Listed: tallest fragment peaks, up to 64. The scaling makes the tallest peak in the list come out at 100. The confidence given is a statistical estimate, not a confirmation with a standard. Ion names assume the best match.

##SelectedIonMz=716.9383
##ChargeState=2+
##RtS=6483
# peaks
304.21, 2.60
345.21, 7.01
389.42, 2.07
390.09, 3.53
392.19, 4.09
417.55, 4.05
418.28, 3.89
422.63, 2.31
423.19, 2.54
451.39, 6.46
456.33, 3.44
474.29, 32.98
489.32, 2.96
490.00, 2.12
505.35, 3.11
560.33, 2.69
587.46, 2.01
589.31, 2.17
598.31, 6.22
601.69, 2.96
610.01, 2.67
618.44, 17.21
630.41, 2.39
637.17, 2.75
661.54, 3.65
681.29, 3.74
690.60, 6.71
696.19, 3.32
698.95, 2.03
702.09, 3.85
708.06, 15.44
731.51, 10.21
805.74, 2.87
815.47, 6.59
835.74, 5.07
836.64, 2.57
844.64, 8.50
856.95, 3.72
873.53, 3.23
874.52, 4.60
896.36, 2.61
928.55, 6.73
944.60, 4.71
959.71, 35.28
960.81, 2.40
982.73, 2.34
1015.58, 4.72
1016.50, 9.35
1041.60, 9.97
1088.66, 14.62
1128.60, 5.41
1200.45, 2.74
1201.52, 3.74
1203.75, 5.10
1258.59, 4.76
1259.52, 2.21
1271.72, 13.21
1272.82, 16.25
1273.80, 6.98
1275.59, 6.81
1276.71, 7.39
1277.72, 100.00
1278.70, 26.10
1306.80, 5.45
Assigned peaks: 345.21 is y3 +LGR, 474.29 is y4 +E, 589.31 is y5 +D, 815.47 is y7 +II, 928.55 is y8 +I, 1041.60 is y9 +L, 392.19 is b1 +[TMTpro]-S, 505.35 is b2 +L, 618.44 is b3 +I, 731.51 is b4 +I, 844.64 is b5 +I, 959.71 is b6 +D, 1088.66 is b7 +E, 708.06 is parent-H2O++, 960.81 is b6 isotope
Best match: [TMTpro]-SLIIIDELGR - 95%
Modified residues: a TMTpro tag on the N-terminus
Explained intensity: 35%
Bonds covered: 7 of 9
Measured neutral mass: 1431.862 Da
Residues whose order the peaks leave open: L8-R10

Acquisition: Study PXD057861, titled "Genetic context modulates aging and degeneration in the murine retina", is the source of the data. The sample was taken from Mus musculus. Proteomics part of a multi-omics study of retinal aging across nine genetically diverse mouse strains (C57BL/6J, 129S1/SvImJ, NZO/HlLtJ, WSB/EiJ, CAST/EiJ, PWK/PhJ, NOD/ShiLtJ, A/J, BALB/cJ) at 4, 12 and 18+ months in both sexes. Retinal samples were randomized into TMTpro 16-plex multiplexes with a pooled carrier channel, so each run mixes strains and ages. The sample: material: retina; mixed conditions: nine mouse strains at 4, 12 and 18 months, both sexes, plus pooled carrier channel. Protease for the digest: trypsin. Mass spectrometer Orbitrap Eclipse, fragmentation CID. Fragment m/z values are accurate only to about 0.5.